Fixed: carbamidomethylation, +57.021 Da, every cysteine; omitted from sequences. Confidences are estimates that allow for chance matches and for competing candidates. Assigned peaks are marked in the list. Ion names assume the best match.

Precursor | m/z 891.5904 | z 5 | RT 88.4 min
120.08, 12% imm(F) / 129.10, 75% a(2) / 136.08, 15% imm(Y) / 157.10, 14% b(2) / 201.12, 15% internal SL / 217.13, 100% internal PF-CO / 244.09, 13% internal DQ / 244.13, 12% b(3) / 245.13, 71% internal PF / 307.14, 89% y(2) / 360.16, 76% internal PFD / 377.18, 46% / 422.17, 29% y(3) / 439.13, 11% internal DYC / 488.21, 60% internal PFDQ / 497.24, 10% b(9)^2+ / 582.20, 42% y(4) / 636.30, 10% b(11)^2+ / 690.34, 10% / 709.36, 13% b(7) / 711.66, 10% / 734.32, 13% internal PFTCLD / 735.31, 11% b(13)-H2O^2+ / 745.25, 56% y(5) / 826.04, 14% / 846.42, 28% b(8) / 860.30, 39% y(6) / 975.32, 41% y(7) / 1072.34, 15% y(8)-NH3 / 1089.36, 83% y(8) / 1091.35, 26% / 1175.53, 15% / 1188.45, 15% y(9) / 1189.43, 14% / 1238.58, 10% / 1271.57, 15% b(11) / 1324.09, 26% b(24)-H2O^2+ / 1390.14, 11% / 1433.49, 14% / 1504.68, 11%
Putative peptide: GVSLTNHHFYDESKPFTCLDGSATIPFDQVNDDYCDCK as its M+1 isotope
Estimated probability: 0.90
Not ruled out: none
Modifications: only the fixed ones; Molecular formula: C192H278N50O67S3; Bond coverage: 14 of 37; Species: Homo sapiens

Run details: Sample from Homo sapiens. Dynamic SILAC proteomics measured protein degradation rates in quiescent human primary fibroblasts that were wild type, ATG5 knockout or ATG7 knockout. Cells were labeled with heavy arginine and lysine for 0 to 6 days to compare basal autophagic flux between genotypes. Recorded for this sample: strain: HCA2-hTert; material: primary fibroblasts; genotype: wild type; treatment: heavy SILAC labeling (13C6 Arg, 13C6 Lys); time: 0 days of labeling; medium: SILAC MEM with 15% dialyzed FBS; setting: confluent quiescent culture. The digest was prepared with trypsin. The spectra were recorded with HCD fragmentation.